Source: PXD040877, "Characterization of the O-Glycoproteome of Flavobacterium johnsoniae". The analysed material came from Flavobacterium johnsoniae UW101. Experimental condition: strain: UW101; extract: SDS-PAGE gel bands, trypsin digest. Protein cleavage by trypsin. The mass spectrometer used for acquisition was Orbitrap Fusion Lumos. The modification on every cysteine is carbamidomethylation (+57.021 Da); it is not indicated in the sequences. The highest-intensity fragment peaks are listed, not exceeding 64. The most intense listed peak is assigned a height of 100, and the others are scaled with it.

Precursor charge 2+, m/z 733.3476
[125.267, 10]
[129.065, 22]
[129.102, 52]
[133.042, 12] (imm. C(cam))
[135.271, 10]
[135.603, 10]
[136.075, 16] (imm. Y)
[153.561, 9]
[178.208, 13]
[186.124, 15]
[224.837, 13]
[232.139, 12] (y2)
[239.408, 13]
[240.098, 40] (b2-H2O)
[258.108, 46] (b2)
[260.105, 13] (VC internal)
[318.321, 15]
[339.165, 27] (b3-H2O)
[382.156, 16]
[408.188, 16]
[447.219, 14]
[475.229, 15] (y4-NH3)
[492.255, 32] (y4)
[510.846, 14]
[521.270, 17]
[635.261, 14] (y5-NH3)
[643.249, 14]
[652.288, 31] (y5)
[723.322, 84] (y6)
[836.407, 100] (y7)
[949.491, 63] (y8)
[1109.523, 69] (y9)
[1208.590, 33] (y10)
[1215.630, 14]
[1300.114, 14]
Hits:
* EQVCIIACPYGR	0.99
PTMs: only the fixed ones | Elemental formula: C62H100N18O19S2 | Calculated mass: 1464.6854 Da | Share of listed intensity explained: 67% | Bonds covered: 8 of 11 | Protein match: 4Fe-4S ferredoxin, iron-sulfur binding domain protein (Fjoh_2539, A5FGW2) | Position in protein: 216-227 | Taxon: Flavobacterium johnsoniae | Observed mass: 1464.681 Da | Order not shown by the fragments: E1-Q2, P9-Y10, G11-R12